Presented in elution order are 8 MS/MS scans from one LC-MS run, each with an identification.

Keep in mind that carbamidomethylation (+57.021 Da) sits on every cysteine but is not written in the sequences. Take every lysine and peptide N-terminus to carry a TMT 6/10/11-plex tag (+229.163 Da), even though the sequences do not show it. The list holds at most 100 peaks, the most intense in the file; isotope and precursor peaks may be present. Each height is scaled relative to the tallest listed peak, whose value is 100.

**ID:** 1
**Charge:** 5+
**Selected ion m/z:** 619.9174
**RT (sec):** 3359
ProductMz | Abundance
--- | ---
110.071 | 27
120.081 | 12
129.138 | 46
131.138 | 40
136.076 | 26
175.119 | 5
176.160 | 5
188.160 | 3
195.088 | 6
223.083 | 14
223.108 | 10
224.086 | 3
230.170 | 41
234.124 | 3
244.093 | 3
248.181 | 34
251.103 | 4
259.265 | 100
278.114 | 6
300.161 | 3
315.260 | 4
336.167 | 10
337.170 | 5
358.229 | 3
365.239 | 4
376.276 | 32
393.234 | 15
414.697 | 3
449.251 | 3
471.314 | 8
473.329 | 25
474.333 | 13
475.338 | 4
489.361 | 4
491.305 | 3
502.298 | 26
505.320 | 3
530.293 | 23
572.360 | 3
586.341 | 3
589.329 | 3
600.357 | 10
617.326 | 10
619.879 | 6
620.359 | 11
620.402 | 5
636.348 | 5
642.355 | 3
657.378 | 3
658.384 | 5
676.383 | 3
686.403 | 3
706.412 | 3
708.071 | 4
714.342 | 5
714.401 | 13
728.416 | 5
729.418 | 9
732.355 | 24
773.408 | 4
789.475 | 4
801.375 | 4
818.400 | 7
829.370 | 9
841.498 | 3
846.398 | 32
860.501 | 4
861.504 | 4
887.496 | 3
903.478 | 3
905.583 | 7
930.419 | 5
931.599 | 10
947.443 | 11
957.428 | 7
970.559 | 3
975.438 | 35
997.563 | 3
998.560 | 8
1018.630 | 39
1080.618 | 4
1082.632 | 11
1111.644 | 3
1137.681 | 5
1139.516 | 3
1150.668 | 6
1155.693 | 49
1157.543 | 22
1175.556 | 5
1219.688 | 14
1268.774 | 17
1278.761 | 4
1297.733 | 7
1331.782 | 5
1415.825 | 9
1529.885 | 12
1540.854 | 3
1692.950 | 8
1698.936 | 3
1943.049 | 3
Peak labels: y1 = 376.276; y2 = 491.305; y5 = 1082.632; y6 = 1219.688; b1 = 393.234; b2 = 530.293; b3 = 617.326; b5 = 846.398; b6 = 975.438; b8 = 1175.556; y4-CH4SO = 931.599; y5-CH4SO = 1018.630; y6-CH4SO = 1155.693; y7-CH4SO = 1268.774; y9-CH4SO = 1529.885; y10-CH4SO = 1692.950; y12-CH4SO = 1943.049; b3-H2O++ = 300.161; b4-NH3 = 714.342; b5-NH3 = 829.370; b5-H2O++ = 414.697; b6-H2O = 957.428; b8-H2O = 1157.543; a1 = 365.239; a2 = 502.298; a3 = 589.329; a5 = 818.400; a6 = 947.443; H immonium = 110.071; F immonium = 120.081; Y immonium = 136.076; whole tag = 230.170; reporter = 129.138; reporter = 131.138
Shortlist:
1) YHSNDEISYYNFLHSM[Oxidation]KDK selected as M+1 (98%)
Mods: oxidation on M16 | Residues whose order the peaks leave open: N4-D5, I7-S8, Y9-L13, S15-K17

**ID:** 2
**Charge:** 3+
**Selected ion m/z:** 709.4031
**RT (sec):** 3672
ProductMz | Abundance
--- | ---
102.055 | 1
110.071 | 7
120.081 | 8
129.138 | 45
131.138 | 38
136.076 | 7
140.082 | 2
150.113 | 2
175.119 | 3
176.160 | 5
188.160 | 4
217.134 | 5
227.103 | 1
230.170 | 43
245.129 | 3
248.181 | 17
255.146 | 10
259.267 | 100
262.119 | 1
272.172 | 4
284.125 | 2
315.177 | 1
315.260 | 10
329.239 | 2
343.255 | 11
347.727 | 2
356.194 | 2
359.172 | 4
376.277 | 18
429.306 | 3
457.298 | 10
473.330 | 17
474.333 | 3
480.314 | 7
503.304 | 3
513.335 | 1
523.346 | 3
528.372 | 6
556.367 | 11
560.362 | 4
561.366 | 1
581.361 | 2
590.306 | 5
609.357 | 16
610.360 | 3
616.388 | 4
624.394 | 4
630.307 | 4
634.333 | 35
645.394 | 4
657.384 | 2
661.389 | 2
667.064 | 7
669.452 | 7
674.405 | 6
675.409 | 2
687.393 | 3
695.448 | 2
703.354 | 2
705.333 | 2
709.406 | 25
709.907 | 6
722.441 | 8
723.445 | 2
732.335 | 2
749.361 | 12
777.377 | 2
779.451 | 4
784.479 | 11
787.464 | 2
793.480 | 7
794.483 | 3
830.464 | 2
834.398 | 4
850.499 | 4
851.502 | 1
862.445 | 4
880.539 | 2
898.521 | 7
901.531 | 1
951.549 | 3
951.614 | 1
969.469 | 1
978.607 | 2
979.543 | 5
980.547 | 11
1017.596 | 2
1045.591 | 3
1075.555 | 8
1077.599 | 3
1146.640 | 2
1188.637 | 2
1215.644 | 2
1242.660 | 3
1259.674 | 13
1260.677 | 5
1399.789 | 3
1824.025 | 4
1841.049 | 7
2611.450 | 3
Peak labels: y1 = 376.277; y2 = 473.330; y3 = 560.362; y4 = 674.405; y6 = 901.531; b1 = 343.255; b2 = 480.314; b3 = 609.357; b4 = 722.441; b5 = 793.480; b6 = 850.499; b7 = 979.543; y3-NH3++ = 272.172; y4-NH3 = 657.384; a1 = 315.260; a3 = 581.361; a7 = 951.549; internal GEP = 284.125; internal PFN = 359.172; E immonium = 102.055; H immonium = 110.071; F immonium = 120.081; whole tag = 230.170; reporter = 129.138; reporter = 131.138; y2 M+1 = 474.333; y3 M+1 = 561.366; b3 M+1 = 610.360; y4 M+1 = 675.409; b4 M+1 = 723.445; b5 M+1 = 794.483; b6 M+1 = 851.502; b7 M+1 = 980.547
Shortlist:
1) IHEIAGEPFNINSPK selected as M+2 (98%)
Mods: only the fixed ones | Source protein: DNA polymerase I (polA, O34996) | Location: 522-536 | Residues whose order the peaks leave open: P8-F9, N10-I11

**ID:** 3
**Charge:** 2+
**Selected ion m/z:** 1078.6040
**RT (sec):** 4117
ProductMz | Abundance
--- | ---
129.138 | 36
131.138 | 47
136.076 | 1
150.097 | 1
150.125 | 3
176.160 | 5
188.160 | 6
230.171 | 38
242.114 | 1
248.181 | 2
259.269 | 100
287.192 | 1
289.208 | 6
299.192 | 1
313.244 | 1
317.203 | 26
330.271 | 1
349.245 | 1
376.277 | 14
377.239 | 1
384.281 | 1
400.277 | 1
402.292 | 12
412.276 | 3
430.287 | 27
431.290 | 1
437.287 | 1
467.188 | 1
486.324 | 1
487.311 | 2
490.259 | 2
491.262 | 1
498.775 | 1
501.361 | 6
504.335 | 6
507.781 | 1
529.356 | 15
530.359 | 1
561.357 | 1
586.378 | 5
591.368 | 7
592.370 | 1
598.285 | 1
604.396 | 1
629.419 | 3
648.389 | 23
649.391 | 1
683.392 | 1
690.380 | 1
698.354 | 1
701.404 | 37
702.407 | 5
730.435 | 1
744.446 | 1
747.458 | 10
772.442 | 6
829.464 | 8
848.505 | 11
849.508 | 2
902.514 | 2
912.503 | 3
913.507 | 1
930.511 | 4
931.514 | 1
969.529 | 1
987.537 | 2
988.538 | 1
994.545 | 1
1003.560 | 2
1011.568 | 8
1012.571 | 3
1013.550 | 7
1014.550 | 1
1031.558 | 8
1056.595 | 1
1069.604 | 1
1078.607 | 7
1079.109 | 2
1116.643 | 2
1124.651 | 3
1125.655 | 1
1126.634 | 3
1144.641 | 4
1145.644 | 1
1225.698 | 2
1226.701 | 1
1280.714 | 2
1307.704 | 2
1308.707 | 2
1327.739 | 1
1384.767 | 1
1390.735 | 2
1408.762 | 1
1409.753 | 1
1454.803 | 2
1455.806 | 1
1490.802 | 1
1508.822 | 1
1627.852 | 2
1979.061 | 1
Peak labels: y1 = 376.277; y2 = 504.335; y3 = 591.368; y4 = 648.389; y5 = 747.458; y6 = 848.505; y7 = 1011.568; y8 = 1124.651; y9 = 1225.698; y12 = 1454.803; b1 = 317.203; b2 = 430.287; b3 = 529.356; b4 = 586.378; b5 = 701.404; b6 = 772.442; b7 = 829.464; b8 = 930.511; b9 = 1031.558; b10 = 1144.641; b11 = 1307.704; b12 = 1408.762; y2-H2O = 486.324; y2-NH3 = 487.311; y5-NH3 = 730.435; y7-NH3 = 994.545; b2-H2O = 412.276; b5-H2O = 683.392; b8-H2O = 912.503; b9-H2O = 1013.550; b10-H2O = 1126.634; b12-H2O = 1390.735; a1 = 289.208; a2 = 402.292; a3 = 501.361; a6 = 744.446; a8 = 902.514; a9 = 1003.560; a10 = 1116.643; Y immonium = 136.076; whole tag = 230.171; reporter = 129.138; reporter = 131.138; b2 M+1 = 431.290; b3 M+1 = 530.359; y3 M+1 = 592.370; y4 M+1 = 649.391; b5 M+1 = 702.407; y6 M+1 = 849.508; b8-H2O M+1 = 913.507; b8 M+1 = 931.514; y7 M+1 = 1012.571; b9-H2O M+1 = 1014.550; y8 M+1 = 1125.655; b10 M+1 = 1145.644; y9 M+1 = 1226.701; b11 M+1 = 1308.707; b12 M+1 = 1409.753; y12 M+1 = 1455.806
Shortlist:
1) SLVGDAGTTLYTVGSQK selected as M+1 (99%)
Mods: only the fixed ones | Source protein: Diaminopimelate decarboxylase (lysA, P23630) | Location: 294-310 | Residues whose order the peaks leave open: none

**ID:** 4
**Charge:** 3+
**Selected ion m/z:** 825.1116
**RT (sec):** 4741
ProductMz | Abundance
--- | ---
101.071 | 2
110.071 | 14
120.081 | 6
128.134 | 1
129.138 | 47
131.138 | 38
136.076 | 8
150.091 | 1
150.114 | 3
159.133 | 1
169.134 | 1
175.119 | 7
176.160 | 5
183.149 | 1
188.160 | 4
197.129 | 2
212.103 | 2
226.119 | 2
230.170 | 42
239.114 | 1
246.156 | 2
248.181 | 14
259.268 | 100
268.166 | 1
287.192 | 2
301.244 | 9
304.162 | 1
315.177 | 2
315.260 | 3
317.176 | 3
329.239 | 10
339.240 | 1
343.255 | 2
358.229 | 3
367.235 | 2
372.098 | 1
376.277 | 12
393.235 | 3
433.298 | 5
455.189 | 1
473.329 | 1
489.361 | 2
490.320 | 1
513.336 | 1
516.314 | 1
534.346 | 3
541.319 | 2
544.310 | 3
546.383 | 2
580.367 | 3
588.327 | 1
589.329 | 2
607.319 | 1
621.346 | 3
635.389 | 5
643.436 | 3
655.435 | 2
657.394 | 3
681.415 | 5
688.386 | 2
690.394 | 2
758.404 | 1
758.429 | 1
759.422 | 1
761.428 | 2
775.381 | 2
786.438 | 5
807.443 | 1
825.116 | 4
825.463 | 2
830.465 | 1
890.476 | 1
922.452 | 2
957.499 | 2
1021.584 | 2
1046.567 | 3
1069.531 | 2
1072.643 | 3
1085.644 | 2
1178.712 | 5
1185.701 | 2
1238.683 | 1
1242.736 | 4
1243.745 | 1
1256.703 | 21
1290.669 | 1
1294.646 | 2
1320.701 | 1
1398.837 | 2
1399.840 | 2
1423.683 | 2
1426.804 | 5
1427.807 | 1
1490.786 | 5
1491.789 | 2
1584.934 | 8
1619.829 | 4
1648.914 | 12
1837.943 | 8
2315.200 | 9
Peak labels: y1 = 175.119; y5 = 635.389; y8 = 1178.712; b1 = 287.192; b2 = 358.229; b3 = 544.310; b4 = 657.394; b5 = 786.438; b12 = 1837.943; a3 = 516.314; Y immonium = 136.076; whole tag = 230.170; reporter = 128.134; reporter = 129.138; reporter = 131.138
Shortlist:
1) GAWLEYETDAKDVVYVR selected as M+1 (85%)
Mods: only the fixed ones | Source protein: DNA-directed RNA polymerase subunit beta (rpoB, P37870) | Location: 167-183 | Residues whose order the peaks leave open: Y6-D9, A10-D12, V13-V16

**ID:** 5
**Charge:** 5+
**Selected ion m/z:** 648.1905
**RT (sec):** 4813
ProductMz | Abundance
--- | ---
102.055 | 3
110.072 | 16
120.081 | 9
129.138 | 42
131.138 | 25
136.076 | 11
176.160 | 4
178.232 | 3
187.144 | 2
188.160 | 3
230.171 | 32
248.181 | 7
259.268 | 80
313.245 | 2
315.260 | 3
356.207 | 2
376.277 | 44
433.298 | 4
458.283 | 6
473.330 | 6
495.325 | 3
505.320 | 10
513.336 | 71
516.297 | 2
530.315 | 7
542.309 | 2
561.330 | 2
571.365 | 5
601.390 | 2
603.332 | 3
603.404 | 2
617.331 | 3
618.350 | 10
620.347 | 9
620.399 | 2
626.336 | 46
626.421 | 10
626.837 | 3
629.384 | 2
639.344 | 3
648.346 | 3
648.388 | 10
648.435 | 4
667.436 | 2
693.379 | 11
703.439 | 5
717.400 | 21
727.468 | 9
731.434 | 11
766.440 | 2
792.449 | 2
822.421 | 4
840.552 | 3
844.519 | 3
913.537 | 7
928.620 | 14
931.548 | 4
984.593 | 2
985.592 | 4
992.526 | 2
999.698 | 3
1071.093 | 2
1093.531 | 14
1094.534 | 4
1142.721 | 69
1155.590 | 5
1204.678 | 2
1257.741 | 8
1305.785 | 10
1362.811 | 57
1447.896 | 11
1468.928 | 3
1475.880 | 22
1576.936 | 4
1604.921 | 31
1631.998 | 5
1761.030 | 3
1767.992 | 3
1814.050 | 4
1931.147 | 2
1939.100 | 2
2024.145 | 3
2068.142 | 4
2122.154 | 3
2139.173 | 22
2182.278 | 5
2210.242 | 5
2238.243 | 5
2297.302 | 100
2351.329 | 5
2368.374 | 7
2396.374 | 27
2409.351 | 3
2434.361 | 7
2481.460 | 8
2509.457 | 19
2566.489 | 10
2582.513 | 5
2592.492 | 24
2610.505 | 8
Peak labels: y1 = 376.277; y2 = 513.336; y3 = 626.421; y4 = 727.468; y5 = 840.552; y9 = 1468.928; y10 = 1631.998; y11 = 1761.030; y13 = 1931.147; b2 = 458.283; b3 = 571.365; b4 = 928.620; b6 = 1142.721; b7 = 1305.785; b8 = 1362.811; b9 = 1475.880; b10 = 1604.921; b11 = 1767.992; b13 = 2182.278; b14 = 2297.302; b14+++ = 766.440; b15 = 2396.374; b16 = 2509.457; b17 = 2610.505; y2-H2O = 495.325; b17-H2O = 2592.492; a9 = 1447.896; a10 = 1576.936; a15 = 2368.374; a16 = 2481.460; a17 = 2582.513; internal GKD = 530.315; internal GKDV = 629.384; internal YGKD = 693.379; E immonium = 102.055; H immonium = 110.072; Y immonium = 136.076; whole tag = 230.171; reporter = 129.138; reporter = 131.138
Shortlist:
1) EVIKVDYGLEYGKDVLTIHK selected as M+1 (99%)
Mods: only the fixed ones | Source protein: Adenine phosphoribosyltransferase (apt, O34443) | Location: 86-105 | Residues whose order the peaks leave open: E1-V2, V5-D6, G12-K13

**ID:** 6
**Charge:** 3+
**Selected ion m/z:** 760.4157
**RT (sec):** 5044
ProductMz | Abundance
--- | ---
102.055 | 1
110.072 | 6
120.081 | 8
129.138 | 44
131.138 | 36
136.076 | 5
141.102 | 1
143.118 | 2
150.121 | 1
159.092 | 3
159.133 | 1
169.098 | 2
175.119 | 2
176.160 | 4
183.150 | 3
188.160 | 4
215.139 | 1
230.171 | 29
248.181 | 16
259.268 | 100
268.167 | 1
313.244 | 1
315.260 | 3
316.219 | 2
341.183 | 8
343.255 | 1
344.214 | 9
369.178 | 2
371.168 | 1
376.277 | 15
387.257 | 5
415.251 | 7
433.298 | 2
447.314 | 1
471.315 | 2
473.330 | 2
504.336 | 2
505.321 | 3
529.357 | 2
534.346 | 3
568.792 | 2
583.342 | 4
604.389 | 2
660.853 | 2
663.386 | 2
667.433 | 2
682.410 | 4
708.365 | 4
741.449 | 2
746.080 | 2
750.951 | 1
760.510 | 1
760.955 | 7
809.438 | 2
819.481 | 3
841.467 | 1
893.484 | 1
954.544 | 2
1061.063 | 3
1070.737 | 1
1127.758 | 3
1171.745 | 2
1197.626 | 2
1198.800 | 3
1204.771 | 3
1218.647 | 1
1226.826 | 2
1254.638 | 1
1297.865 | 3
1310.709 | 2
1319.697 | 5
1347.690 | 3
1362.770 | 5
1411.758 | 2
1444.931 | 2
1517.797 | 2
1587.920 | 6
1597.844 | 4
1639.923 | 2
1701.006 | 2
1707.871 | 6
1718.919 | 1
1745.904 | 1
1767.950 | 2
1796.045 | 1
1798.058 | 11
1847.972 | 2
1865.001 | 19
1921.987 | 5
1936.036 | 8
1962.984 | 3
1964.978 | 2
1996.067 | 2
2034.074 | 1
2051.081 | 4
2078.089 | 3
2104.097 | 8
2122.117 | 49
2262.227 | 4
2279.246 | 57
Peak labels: y1 = 376.277; y2 = 433.298; y3 = 534.346; y4 = 663.386; y6 = 819.481; y9 = 1197.626; y10 = 1310.709; y11 = 1411.758; y12 = 1597.844; y14 = 1767.950; y15 = 1865.001; y16 = 1936.036; b1 = 344.214; b2 = 415.251; b4 = 583.342; b5 = 682.410; b10 = 1347.690; b12 = 1517.797; b14 = 1745.904; y15-NH3 = 1847.972; a1 = 316.219; a2 = 387.257; a10 = 1319.697; parent = 2279.246; E immonium = 102.055; W immonium = 159.092; whole tag = 230.171; reporter = 129.138; reporter = 131.138
Shortlist:
1) NAPAVWTLNEIGVETGK + a sodium ion in place of a proton (+21.982 Da) (site open) (90%)
Source protein: Penicillin-binding protein 1F (pbpF, P38050) | Location: 416-432

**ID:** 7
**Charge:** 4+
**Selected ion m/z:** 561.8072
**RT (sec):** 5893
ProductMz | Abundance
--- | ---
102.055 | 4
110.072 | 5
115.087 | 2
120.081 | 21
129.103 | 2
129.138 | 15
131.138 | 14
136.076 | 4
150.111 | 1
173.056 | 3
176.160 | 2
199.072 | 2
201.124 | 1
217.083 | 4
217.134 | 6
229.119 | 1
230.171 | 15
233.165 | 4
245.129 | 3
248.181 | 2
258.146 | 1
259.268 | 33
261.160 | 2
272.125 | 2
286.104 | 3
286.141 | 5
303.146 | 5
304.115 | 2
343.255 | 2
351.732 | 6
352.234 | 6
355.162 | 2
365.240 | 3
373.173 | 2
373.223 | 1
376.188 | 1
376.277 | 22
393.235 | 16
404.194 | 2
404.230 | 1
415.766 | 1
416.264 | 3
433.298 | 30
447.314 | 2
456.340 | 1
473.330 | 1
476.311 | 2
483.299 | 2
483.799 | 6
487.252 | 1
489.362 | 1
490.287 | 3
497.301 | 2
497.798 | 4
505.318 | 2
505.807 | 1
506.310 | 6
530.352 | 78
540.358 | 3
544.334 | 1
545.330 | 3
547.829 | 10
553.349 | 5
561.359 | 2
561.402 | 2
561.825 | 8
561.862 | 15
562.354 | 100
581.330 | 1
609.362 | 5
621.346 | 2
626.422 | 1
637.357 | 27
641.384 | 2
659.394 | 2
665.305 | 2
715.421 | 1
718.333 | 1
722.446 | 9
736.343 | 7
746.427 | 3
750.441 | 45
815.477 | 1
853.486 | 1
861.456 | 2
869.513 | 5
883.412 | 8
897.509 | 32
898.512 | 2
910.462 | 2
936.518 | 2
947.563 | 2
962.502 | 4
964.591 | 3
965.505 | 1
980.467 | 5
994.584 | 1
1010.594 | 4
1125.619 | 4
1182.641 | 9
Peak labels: y1 = 376.277; y2 = 433.298; y3 = 530.352; y4 = 659.394; y5 = 746.427; y6 = 861.456; y7 = 962.502; b1 = 393.235; b2 = 490.287; b3 = 637.357; b4 = 750.441; b5 = 897.509; b6 = 1010.594; b7 = 1125.619; b8 = 1182.641; y4-H2O = 641.384; a1 = 365.240; a3 = 609.362; a4 = 722.446; a5 = 869.513; internal DG = 173.056; internal TD-H2O = 199.072; internal VT = 201.124; internal TD = 217.083; internal PF-CO = 217.134; internal ID = 229.119; internal FL-CO = 233.165; internal PF = 245.129; internal GVT = 258.146; internal FL = 261.160; internal DGV = 272.125; internal TDS-H2O = 286.104; internal IDG = 286.141; internal TDS = 304.115; internal DGVT = 373.173; internal FID = 376.188; E immonium = 102.055; F immonium = 120.081; Y immonium = 136.076; whole tag = 230.171; reporter = 129.138; reporter = 131.138; b5 M+1 = 898.512
Shortlist:
1) YPFLFIDGVTDSEPGK selected as M+1 (99%)
Mods: only the fixed ones | Source protein: Uncharacterized protein YcsD (ycsD, P42961) | Location: 10-25 | Residues whose order the peaks leave open: none

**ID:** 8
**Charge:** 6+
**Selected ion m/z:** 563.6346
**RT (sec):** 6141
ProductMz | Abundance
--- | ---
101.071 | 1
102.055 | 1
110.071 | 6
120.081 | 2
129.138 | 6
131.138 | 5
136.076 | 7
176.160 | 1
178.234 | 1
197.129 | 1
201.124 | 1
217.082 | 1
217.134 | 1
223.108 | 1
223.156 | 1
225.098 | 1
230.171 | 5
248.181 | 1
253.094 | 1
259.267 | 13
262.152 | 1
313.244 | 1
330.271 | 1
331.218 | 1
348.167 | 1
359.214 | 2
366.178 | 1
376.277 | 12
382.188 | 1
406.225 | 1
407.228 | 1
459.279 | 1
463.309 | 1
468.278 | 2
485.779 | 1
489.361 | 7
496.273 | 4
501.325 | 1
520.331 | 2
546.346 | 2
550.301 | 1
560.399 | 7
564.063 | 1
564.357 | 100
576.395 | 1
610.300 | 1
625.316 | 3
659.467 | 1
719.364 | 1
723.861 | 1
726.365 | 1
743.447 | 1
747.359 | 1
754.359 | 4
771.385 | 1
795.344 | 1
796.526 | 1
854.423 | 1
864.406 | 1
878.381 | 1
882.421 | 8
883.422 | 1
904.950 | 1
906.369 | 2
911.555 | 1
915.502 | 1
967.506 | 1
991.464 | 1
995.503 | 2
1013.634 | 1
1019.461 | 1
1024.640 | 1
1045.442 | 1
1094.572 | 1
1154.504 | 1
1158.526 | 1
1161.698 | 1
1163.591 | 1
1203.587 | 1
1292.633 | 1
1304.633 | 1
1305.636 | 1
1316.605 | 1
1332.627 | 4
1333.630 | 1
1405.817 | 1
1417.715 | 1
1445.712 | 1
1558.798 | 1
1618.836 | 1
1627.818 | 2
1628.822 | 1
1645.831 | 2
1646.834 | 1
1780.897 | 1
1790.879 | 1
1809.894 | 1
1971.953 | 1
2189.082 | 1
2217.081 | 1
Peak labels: y1 = 376.277; y2 = 489.361; y3 = 560.399; y4 = 659.467; y5 = 796.526; y6 = 911.555; y7 = 1024.640; y8 = 1161.698; y10 = 1405.817; b1 = 359.214; b2 = 496.273; b3 = 625.316; b4 = 754.359; b5 = 882.421; b6 = 995.503; b7 = 1094.572; b9 = 1332.627; b10 = 1445.712; b11 = 1558.798; b12 = 1645.831; b13++ = 904.950; b14 = 1971.953; b5-H2O = 864.406; b8-H2O = 1163.591; b11-NH3++ = 771.385; b12-H2O = 1627.818; b13-H2O = 1790.879; a1 = 331.218; a2 = 468.278; a4 = 726.365; a5 = 854.423; a6 = 967.506; a9 = 1304.633; a10 = 1417.715; internal LS = 201.124; internal DH-CO = 225.098; internal DH = 253.094; internal HID = 366.178; internal PFH = 382.188; internal PFHID = 610.300; internal PFHIDH = 747.359; Q immonium = 101.071; E immonium = 102.055; H immonium = 110.071; F immonium = 120.081; Y immonium = 136.076; whole tag = 230.171; reporter = 129.138; reporter = 131.138; b5 M+1 = 883.422; a9 M+1 = 1305.636; b9 M+1 = 1333.630; b12-H2O M+1 = 1628.822; b12 M+1 = 1646.834
Shortlist:
1) EHEEQIVSEILSYYPFHIDHVALK with a sodium ion in place of a proton (+21.982 Da); the site is not settled (90%)
Source protein: Spore coat protein S (cotS, P46914) | Location: 5-28

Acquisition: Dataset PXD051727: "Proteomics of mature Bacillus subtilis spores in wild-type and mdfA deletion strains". The sample derives from Bacillus subtilis PY79. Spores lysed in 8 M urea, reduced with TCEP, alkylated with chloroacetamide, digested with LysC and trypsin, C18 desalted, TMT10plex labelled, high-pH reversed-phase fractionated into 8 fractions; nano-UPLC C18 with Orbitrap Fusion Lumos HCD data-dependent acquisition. The sample: strain: PY79; material: mature spores; extract: high pH reversed-phase peptide fraction; fraction: 5. The peptides result from digestion with trypsin.